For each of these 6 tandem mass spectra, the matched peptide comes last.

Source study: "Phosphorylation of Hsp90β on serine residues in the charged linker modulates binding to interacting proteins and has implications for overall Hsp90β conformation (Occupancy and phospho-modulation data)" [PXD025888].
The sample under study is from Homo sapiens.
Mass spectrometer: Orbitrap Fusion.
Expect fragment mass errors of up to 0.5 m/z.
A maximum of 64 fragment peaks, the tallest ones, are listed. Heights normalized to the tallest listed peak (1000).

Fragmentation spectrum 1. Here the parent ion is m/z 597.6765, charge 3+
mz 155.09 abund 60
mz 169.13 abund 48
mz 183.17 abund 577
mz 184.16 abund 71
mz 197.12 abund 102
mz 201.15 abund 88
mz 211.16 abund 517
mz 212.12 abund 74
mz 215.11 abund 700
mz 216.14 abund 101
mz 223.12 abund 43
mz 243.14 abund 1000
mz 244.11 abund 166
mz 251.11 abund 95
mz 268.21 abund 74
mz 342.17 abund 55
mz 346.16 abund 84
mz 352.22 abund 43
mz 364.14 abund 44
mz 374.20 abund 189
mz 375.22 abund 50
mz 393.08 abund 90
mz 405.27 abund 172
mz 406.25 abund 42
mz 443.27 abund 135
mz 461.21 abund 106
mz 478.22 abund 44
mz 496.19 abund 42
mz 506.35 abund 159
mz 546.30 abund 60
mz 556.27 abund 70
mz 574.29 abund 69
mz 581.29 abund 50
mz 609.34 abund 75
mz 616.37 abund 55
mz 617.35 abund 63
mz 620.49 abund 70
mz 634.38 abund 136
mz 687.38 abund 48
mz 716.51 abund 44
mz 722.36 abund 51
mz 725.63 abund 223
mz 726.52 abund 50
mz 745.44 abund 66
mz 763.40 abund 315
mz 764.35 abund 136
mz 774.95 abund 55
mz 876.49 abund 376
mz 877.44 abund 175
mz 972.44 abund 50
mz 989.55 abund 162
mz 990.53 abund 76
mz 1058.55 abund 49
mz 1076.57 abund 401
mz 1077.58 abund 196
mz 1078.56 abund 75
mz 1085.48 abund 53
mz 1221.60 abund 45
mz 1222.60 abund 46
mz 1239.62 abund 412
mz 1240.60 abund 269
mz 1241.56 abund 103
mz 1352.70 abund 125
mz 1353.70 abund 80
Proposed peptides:
1. IEVPLYSLLEQTHLK(+8.01) [confident, 99%]
Formula: C77[13C]6H135N17[15N]2O24
Taxon: Homo sapiens
Order not fixed by the main ion series: I1-E2
Peak annotations:
mz 155.09 abund 60 <y1>
mz 169.13 abund 48 <?>
mz 183.17 abund 577 <?>
mz 184.16 abund 71 <?>
mz 197.12 abund 102 <?>
mz 201.15 abund 88 <?>
mz 211.16 abund 517 <?>
mz 212.12 abund 74 <?>
mz 215.11 abund 700 <a2>
mz 216.14 abund 101 <?>
mz 223.12 abund 43 <?>
mz 243.14 abund 1000 <b2>
mz 244.11 abund 166 <?>
mz 251.11 abund 95 <y2-NH3>
mz 268.21 abund 74 <y2>
mz 342.17 abund 55 <b3>
mz 346.16 abund 84 <?>
mz 352.22 abund 43 <?>
mz 364.14 abund 44 <?>
mz 374.20 abund 189 <?>
mz 375.22 abund 50 <?>
mz 393.08 abund 90 <?>
mz 405.27 abund 172 <y3>
mz 406.25 abund 42 <y3 iso1>
mz 443.27 abund 135 <?>
mz 461.21 abund 106 <?>
mz 478.22 abund 44 <?>
mz 496.19 abund 42 <?>
mz 506.35 abund 159 <y4>
mz 546.30 abund 60 <?>
mz 556.27 abund 70 <?>
mz 574.29 abund 69 <?>
mz 581.29 abund 50 <?>
mz 609.34 abund 75 <?>
mz 616.37 abund 55 <y5-H2O>
mz 617.35 abund 63 <y5-NH3>
mz 620.49 abund 70 <y10(2+)>
mz 634.38 abund 136 <y5>
mz 687.38 abund 48 <a6>
mz 716.51 abund 44 <y12-H2O(2+)>
mz 722.36 abund 51 <?>
mz 725.63 abund 223 <y12(2+)>
mz 726.52 abund 50 <?>
mz 745.44 abund 66 <y6-H2O>
mz 763.40 abund 315 <y6>
mz 764.35 abund 136 <y6 iso1>
mz 774.95 abund 55 <y13(2+)>
mz 876.49 abund 376 <y7>
mz 877.44 abund 175 <y7 iso1>
mz 972.44 abund 50 <?>
mz 989.55 abund 162 <y8>
mz 990.53 abund 76 <y8 iso1>
mz 1058.55 abund 49 <y9-H2O>
mz 1076.57 abund 401 <y9>
mz 1077.58 abund 196 <y9 iso1>
mz 1078.56 abund 75 <?>
mz 1085.48 abund 53 <?>
mz 1221.60 abund 45 <?>
mz 1222.60 abund 46 <y10-NH3>
mz 1239.62 abund 412 <y10>
mz 1240.60 abund 269 <y10 iso1>
mz 1241.56 abund 103 <?>
mz 1352.70 abund 125 <y11>
mz 1353.70 abund 80 <y11 iso1>

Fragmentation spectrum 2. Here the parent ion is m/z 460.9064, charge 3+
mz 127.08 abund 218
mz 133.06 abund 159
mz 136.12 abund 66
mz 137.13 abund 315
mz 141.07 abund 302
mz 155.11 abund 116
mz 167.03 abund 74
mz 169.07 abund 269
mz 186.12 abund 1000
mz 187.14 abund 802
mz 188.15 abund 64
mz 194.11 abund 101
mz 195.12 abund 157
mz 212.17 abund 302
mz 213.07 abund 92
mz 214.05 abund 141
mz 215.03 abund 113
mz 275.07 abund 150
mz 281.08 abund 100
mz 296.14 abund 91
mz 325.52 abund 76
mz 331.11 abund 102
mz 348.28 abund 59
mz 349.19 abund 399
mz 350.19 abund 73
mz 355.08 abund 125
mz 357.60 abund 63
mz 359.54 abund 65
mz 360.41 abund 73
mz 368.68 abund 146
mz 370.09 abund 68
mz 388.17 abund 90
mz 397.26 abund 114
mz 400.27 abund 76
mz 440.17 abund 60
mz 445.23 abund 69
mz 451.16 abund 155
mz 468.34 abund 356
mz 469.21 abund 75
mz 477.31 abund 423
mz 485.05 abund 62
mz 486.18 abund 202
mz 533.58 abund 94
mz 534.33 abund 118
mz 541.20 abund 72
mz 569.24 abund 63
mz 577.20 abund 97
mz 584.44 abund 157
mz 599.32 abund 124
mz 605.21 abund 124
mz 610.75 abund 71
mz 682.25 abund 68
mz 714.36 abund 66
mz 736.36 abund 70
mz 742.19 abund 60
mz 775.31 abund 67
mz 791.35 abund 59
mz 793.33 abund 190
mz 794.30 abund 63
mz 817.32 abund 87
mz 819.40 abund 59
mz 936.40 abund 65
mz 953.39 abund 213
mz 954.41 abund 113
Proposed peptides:
1. NVTLC(+57.02)GHLHHGK(+8.01) [confident, 99%]
Formula: C52[13C]6H93N19[15N]2O16S
Taxon: Homo sapiens
Order not fixed by the main ion series: N1-V2
Peak annotations:
mz 127.08 abund 218 <?>
mz 133.06 abund 159 <?>
mz 136.12 abund 66 <?>
mz 137.13 abund 315 <y1-H2O>
mz 141.07 abund 302 <?>
mz 155.11 abund 116 <y1>
mz 167.03 abund 74 <?>
mz 169.07 abund 269 <?>
mz 186.12 abund 1000 <a2>
mz 187.14 abund 802 <?>
mz 188.15 abund 64 <?>
mz 194.11 abund 101 <y2-H2O>
mz 195.12 abund 157 <y2-NH3>
mz 212.17 abund 302 <y2>
mz 213.07 abund 92 <?>
mz 214.05 abund 141 <b2>
mz 215.03 abund 113 <?>
mz 275.07 abund 150 <?>
mz 281.08 abund 100 <?>
mz 296.14 abund 91 <?>
mz 325.52 abund 76 <?>
mz 331.11 abund 102 <y3-H2O>
mz 348.28 abund 59 <?>
mz 349.19 abund 399 <y3>
mz 350.19 abund 73 <y3 iso1>
mz 355.08 abund 125 <?>
mz 357.60 abund 63 <?>
mz 359.54 abund 65 <?>
mz 360.41 abund 73 <?>
mz 368.68 abund 146 <y6(2+)>
mz 370.09 abund 68 <?>
mz 388.17 abund 90 <?>
mz 397.26 abund 114 <y7(2+)>
mz 400.27 abund 76 <?>
mz 440.17 abund 60 <?>
mz 445.23 abund 69 <?>
mz 451.16 abund 155 <?>
mz 468.34 abund 356 <y4-H2O or y8-H2O(2+)>
mz 469.21 abund 75 <?>
mz 477.31 abund 423 <y8(2+)>
mz 485.05 abund 62 <?>
mz 486.18 abund 202 <y4>
mz 533.58 abund 94 <y9(2+)>
mz 534.33 abund 118 <?>
mz 541.20 abund 72 <?>
mz 569.24 abund 63 <?>
mz 577.20 abund 97 <?>
mz 584.44 abund 157 <y10(2+)>
mz 599.32 abund 124 <y5>
mz 605.21 abund 124 <b11-NH3(2+) or b11-H2O(2+)>
mz 610.75 abund 71 <?>
mz 682.25 abund 68 <?>
mz 714.36 abund 66 <?>
mz 736.36 abund 70 <y6>
mz 742.19 abund 60 <?>
mz 775.31 abund 67 <?>
mz 791.35 abund 59 <?>
mz 793.33 abund 190 <y7>
mz 794.30 abund 63 <y7 iso1>
mz 817.32 abund 87 <?>
mz 819.40 abund 59 <?>
mz 936.40 abund 65 <y8-NH3>
mz 953.39 abund 213 <y8>
mz 954.41 abund 113 <y8 iso1>

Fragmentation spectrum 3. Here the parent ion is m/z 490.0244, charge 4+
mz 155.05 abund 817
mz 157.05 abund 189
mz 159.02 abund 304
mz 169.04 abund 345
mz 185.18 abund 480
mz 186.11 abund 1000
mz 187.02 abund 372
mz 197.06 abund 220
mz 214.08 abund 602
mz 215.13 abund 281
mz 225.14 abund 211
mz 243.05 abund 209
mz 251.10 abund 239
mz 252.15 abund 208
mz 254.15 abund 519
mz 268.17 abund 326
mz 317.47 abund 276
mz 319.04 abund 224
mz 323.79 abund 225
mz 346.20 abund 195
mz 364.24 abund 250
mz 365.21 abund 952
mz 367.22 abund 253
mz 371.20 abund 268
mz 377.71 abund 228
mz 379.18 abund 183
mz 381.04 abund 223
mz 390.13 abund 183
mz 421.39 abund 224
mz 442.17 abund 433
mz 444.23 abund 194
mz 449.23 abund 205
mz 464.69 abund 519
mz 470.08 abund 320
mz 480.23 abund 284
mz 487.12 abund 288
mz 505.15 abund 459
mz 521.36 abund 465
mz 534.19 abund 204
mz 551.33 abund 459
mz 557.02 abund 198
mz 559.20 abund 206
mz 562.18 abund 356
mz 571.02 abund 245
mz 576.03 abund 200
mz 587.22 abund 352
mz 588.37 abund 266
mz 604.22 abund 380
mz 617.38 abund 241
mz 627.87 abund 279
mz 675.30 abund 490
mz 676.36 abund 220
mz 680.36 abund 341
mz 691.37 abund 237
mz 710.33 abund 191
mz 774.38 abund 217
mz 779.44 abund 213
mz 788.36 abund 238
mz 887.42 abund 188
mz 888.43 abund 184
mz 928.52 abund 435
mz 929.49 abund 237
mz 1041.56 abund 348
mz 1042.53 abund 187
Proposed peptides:
1. FGNADVVNVLSSHHLIVK(+8.01) [confident, 99%]
Formula: C82[13C]6H141N23[15N]2O25
Taxon: Homo sapiens
Order not fixed by the main ion series: F1-N3
Peak annotations:
mz 155.05 abund 817 <y1>
mz 157.05 abund 189 <?>
mz 159.02 abund 304 <?>
mz 169.04 abund 345 <?>
mz 185.18 abund 480 <?>
mz 186.11 abund 1000 <?>
mz 187.02 abund 372 <?>
mz 197.06 abund 220 <?>
mz 214.08 abund 602 <?>
mz 215.13 abund 281 <?>
mz 225.14 abund 211 <?>
mz 243.05 abund 209 <?>
mz 251.10 abund 239 <?>
mz 252.15 abund 208 <?>
mz 254.15 abund 519 <y2>
mz 268.17 abund 326 <?>
mz 317.47 abund 276 <?>
mz 319.04 abund 224 <b3>
mz 323.79 abund 225 <?>
mz 346.20 abund 195 <?>
mz 364.24 abund 250 <?>
mz 365.21 abund 952 <?>
mz 367.22 abund 253 <y3>
mz 371.20 abund 268 <?>
mz 377.71 abund 228 <y6(2+)>
mz 379.18 abund 183 <?>
mz 381.04 abund 223 <y10(3+)>
mz 390.13 abund 183 <b4>
mz 421.39 abund 224 <y7(2+)>
mz 442.17 abund 433 <?>
mz 444.23 abund 194 <?>
mz 449.23 abund 205 <?>
mz 464.69 abund 519 <y8(2+)>
mz 470.08 abund 320 <?>
mz 480.23 abund 284 <y4>
mz 487.12 abund 288 <b5-H2O>
mz 505.15 abund 459 <b5>
mz 521.36 abund 465 <y9(2+)>
mz 534.19 abund 204 <?>
mz 551.33 abund 459 <?>
mz 557.02 abund 198 <?>
mz 559.20 abund 206 <b11(2+)>
mz 562.18 abund 356 <?>
mz 571.02 abund 245 <y10(2+)>
mz 576.03 abund 200 <?>
mz 587.22 abund 352 <b6-NH3>
mz 588.37 abund 266 <?>
mz 604.22 abund 380 <b6>
mz 617.38 abund 241 <y5>
mz 627.87 abund 279 <y11(2+)>
mz 675.30 abund 490 <?>
mz 676.36 abund 220 <?>
mz 680.36 abund 341 <?>
mz 691.37 abund 237 <?>
mz 710.33 abund 191 <?>
mz 774.38 abund 217 <?>
mz 779.44 abund 213 <?>
mz 788.36 abund 238 <?>
mz 887.42 abund 188 <?>
mz 888.43 abund 184 <?>
mz 928.52 abund 435 <y8>
mz 929.49 abund 237 <y8 iso1>
mz 1041.56 abund 348 <y9>
mz 1042.53 abund 187 <y9 iso1>

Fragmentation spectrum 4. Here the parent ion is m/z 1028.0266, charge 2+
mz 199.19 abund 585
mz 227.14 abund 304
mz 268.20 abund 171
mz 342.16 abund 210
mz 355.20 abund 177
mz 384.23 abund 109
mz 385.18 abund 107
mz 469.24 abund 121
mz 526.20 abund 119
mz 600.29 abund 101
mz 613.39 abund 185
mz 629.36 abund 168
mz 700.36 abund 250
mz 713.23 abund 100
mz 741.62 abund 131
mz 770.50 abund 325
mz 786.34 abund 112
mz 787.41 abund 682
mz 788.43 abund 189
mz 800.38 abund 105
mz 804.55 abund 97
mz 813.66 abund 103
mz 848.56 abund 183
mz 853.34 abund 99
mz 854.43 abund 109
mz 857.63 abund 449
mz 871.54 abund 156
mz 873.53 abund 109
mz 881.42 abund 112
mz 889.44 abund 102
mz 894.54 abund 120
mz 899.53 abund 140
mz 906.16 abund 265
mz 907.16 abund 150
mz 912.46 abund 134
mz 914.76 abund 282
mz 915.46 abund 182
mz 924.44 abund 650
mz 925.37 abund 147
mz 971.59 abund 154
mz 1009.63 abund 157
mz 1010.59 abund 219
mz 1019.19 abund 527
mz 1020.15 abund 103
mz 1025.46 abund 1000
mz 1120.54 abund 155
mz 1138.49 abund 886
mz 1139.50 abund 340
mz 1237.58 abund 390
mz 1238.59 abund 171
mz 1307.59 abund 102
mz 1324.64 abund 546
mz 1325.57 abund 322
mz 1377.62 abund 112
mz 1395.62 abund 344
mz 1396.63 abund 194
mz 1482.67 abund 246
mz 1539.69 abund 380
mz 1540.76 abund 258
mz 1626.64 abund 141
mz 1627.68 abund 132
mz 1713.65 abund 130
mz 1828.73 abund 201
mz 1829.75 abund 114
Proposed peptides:
1. LIDSSGSASVLTHSSSGNSLK(+8.01) [confident, 99%]
Formula: C78[13C]6H143N23[15N]2O34
Taxon: Homo sapiens
Order not fixed by the main ion series: L20-K21
Peak annotations:
mz 199.19 abund 585 <a2>
mz 227.14 abund 304 <b2>
mz 268.20 abund 171 <y2>
mz 342.16 abund 210 <b3>
mz 355.20 abund 177 <y3>
mz 384.23 abund 109 <?>
mz 385.18 abund 107 <?>
mz 469.24 abund 121 <y4>
mz 526.20 abund 119 <y5>
mz 600.29 abund 101 <?>
mz 613.39 abund 185 <y6>
mz 629.36 abund 168 <?>
mz 700.36 abund 250 <y7>
mz 713.23 abund 100 <b8-H2O>
mz 741.62 abund 131 <?>
mz 770.50 abund 325 <y16(2+)>
mz 786.34 abund 112 <?>
mz 787.41 abund 682 <y8>
mz 788.43 abund 189 <y8 iso1>
mz 800.38 abund 105 <b9-H2O>
mz 804.55 abund 97 <?>
mz 813.66 abund 103 <?>
mz 848.56 abund 183 <y18-H2O(2+)>
mz 853.34 abund 99 <?>
mz 854.43 abund 109 <?>
mz 857.63 abund 449 <y18(2+)>
mz 871.54 abund 156 <?>
mz 873.53 abund 109 <?>
mz 881.42 abund 112 <?>
mz 889.44 abund 102 <a10>
mz 894.54 abund 120 <b19(2+)>
mz 899.53 abund 140 <?>
mz 906.16 abund 265 <?>
mz 907.16 abund 150 <?>
mz 912.46 abund 134 <?>
mz 914.76 abund 282 <?>
mz 915.46 abund 182 <?>
mz 924.44 abund 650 <y9>
mz 925.37 abund 147 <y9 iso1>
mz 971.59 abund 154 <y20(2+)>
mz 1009.63 abund 157 <?>
mz 1010.59 abund 219 <?>
mz 1019.19 abund 527 <parent-H2O(2+)>
mz 1020.15 abund 103 <?>
mz 1025.46 abund 1000 <y10>
mz 1120.54 abund 155 <y11-H2O>
mz 1138.49 abund 886 <y11>
mz 1139.50 abund 340 <y11 iso1>
mz 1237.58 abund 390 <y12>
mz 1238.59 abund 171 <y12 iso1>
mz 1307.59 abund 102 <y13-NH3>
mz 1324.64 abund 546 <y13>
mz 1325.57 abund 322 <y13 iso1>
mz 1377.62 abund 112 <y14-H2O>
mz 1395.62 abund 344 <y14>
mz 1396.63 abund 194 <y14 iso1>
mz 1482.67 abund 246 <y15>
mz 1539.69 abund 380 <y16>
mz 1540.76 abund 258 <y16 iso1>
mz 1626.64 abund 141 <y17>
mz 1627.68 abund 132 <y17 iso1>
mz 1713.65 abund 130 <y18>
mz 1828.73 abund 201 <y19>
mz 1829.75 abund 114 <y19 iso1>

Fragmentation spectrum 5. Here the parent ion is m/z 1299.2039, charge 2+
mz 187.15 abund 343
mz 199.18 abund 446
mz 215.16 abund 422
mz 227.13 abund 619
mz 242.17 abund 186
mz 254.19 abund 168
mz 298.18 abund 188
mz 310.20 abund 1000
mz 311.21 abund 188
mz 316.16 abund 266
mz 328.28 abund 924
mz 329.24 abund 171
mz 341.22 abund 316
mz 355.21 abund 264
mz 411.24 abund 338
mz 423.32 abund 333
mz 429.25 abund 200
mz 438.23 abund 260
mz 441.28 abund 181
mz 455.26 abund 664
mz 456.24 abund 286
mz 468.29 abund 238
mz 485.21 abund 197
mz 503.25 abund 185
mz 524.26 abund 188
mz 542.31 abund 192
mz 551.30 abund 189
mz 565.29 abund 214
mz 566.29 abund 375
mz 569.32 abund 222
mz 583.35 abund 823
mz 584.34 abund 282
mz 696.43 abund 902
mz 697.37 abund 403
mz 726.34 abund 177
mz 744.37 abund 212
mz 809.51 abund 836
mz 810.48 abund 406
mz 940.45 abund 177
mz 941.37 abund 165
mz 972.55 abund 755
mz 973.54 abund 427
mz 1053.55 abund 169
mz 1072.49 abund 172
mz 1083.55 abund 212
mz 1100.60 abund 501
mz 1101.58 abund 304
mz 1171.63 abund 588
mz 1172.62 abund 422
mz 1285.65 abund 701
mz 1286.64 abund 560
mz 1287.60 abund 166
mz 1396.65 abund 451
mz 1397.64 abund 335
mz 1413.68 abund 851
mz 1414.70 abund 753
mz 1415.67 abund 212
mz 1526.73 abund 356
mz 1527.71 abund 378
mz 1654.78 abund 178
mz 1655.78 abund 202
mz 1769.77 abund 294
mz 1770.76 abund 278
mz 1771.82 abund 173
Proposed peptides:
1. IITITGTQDQIQNAQYLLQNSVK(+8.01) [confident, 99%]
Formula: C107[13C]6H189N29[15N]2O38
Taxon: Homo sapiens
Order not fixed by the main ion series: G6-Q8, V22-K23
Peak annotations:
mz 187.15 abund 343 <?>
mz 199.18 abund 446 <a2>
mz 215.16 abund 422 <?>
mz 227.13 abund 619 <b2>
mz 242.17 abund 186 <?>
mz 254.19 abund 168 <y2>
mz 298.18 abund 188 <?>
mz 310.20 abund 1000 <b3-H2O>
mz 311.21 abund 188 <?>
mz 316.16 abund 266 <?>
mz 328.28 abund 924 <b3>
mz 329.24 abund 171 <?>
mz 341.22 abund 316 <y3>
mz 355.21 abund 264 <?>
mz 411.24 abund 338 <?>
mz 423.32 abund 333 <b4-H2O>
mz 429.25 abund 200 <?>
mz 438.23 abund 260 <y4-NH3>
mz 441.28 abund 181 <b4>
mz 455.26 abund 664 <y4>
mz 456.24 abund 286 <?>
mz 468.29 abund 238 <?>
mz 485.21 abund 197 <?>
mz 503.25 abund 185 <?>
mz 524.26 abund 188 <b5-H2O>
mz 542.31 abund 192 <b5>
mz 551.30 abund 189 <?>
mz 565.29 abund 214 <y5-H2O>
mz 566.29 abund 375 <y5-NH3>
mz 569.32 abund 222 <?>
mz 583.35 abund 823 <y5>
mz 584.34 abund 282 <y5 iso1>
mz 696.43 abund 902 <y6>
mz 697.37 abund 403 <y6 iso1>
mz 726.34 abund 177 <?>
mz 744.37 abund 212 <?>
mz 809.51 abund 836 <y7>
mz 810.48 abund 406 <y7 iso1>
mz 940.45 abund 177 <y16-H2O(2+)>
mz 941.37 abund 165 <?>
mz 972.55 abund 755 <y8>
mz 973.54 abund 427 <y8 iso1>
mz 1053.55 abund 169 <b10-H2O>
mz 1072.49 abund 172 <?>
mz 1083.55 abund 212 <y9-NH3>
mz 1100.60 abund 501 <y9>
mz 1101.58 abund 304 <y9 iso1>
mz 1171.63 abund 588 <y10>
mz 1172.62 abund 422 <y10 iso1>
mz 1285.65 abund 701 <y11>
mz 1286.64 abund 560 <y11 iso1>
mz 1287.60 abund 166 <?>
mz 1396.65 abund 451 <?>
mz 1397.64 abund 335 <?>
mz 1413.68 abund 851 <y12>
mz 1414.70 abund 753 <y12 iso1>
mz 1415.67 abund 212 <?>
mz 1526.73 abund 356 <y13>
mz 1527.71 abund 378 <y13 iso1>
mz 1654.78 abund 178 <y14>
mz 1655.78 abund 202 <y14 iso1>
mz 1769.77 abund 294 <y15>
mz 1770.76 abund 278 <y15 iso1>
mz 1771.82 abund 173 <?>

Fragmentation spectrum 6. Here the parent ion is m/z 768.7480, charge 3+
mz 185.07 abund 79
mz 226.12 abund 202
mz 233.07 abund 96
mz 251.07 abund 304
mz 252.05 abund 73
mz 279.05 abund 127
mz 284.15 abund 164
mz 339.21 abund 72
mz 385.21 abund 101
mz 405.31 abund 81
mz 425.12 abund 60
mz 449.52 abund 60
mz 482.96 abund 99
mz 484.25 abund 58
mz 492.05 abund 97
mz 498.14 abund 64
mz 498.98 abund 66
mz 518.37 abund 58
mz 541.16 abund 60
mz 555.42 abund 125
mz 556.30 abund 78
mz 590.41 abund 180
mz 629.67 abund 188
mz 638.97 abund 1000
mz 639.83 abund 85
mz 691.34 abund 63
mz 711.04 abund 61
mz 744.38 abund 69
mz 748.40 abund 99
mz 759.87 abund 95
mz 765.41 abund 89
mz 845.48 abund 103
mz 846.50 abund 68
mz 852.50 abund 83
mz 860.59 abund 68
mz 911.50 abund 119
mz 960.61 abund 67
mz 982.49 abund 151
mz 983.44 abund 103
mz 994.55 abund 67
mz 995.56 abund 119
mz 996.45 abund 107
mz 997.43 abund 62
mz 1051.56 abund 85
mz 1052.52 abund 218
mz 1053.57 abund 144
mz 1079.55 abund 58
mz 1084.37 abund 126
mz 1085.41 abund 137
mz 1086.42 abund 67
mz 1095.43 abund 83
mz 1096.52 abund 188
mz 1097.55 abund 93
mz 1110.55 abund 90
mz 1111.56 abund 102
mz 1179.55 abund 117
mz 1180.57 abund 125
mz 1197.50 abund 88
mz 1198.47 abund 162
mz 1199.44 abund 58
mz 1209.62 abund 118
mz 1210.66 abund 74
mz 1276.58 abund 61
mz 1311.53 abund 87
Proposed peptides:
1. FK(+8.01)TPEDAQAVINAYTEINK(+8.01)K(+8.01) [confident, 99%]
Formula: C84[13C]18H162N20[15N]6O33
Taxon: Homo sapiens
Order not fixed by the main ion series: F1-K2, P4-V10, T15-E16, N18-K20
Peak annotations:
mz 185.07 abund 79 <?>
mz 226.12 abund 202 <?>
mz 233.07 abund 96 <?>
mz 251.07 abund 304 <?>
mz 252.05 abund 73 <?>
mz 279.05 abund 127 <?>
mz 284.15 abund 164 <b2>
mz 339.21 abund 72 <?>
mz 385.21 abund 101 <b3>
mz 405.31 abund 81 <y3>
mz 425.12 abund 60 <?>
mz 449.52 abund 60 <?>
mz 482.96 abund 99 <?>
mz 484.25 abund 58 <?>
mz 492.05 abund 97 <?>
mz 498.14 abund 64 <?>
mz 498.98 abund 66 <?>
mz 518.37 abund 58 <y4>
mz 541.16 abund 60 <?>
mz 555.42 abund 125 <?>
mz 556.30 abund 78 <?>
mz 590.41 abund 180 <?>
mz 629.67 abund 188 <?>
mz 638.97 abund 1000 <?>
mz 639.83 abund 85 <?>
mz 691.34 abund 63 <?>
mz 711.04 abund 61 <?>
mz 744.38 abund 69 <?>
mz 748.40 abund 99 <y6>
mz 759.87 abund 95 <?>
mz 765.41 abund 89 <?>
mz 845.48 abund 103 <?>
mz 846.50 abund 68 <?>
mz 852.50 abund 83 <?>
mz 860.59 abund 68 <?>
mz 911.50 abund 119 <y7>
mz 960.61 abund 67 <y17(2+)>
mz 982.49 abund 151 <y8>
mz 983.44 abund 103 <y8 iso1>
mz 994.55 abund 67 <?>
mz 995.56 abund 119 <?>
mz 996.45 abund 107 <?>
mz 997.43 abund 62 <?>
mz 1051.56 abund 85 <?>
mz 1052.52 abund 218 <?>
mz 1053.57 abund 144 <?>
mz 1079.55 abund 58 <?>
mz 1084.37 abund 126 <?>
mz 1085.41 abund 137 <?>
mz 1086.42 abund 67 <?>
mz 1095.43 abund 83 <b10>
mz 1096.52 abund 188 <y9>
mz 1097.55 abund 93 <y9 iso1>
mz 1110.55 abund 90 <?>
mz 1111.56 abund 102 <?>
mz 1179.55 abund 117 <?>
mz 1180.57 abund 125 <?>
mz 1197.50 abund 88 <?>
mz 1198.47 abund 162 <?>
mz 1199.44 abund 58 <?>
mz 1209.62 abund 118 <y10>
mz 1210.66 abund 74 <y10 iso1>
mz 1276.58 abund 61 <?>
mz 1311.53 abund 87 <?>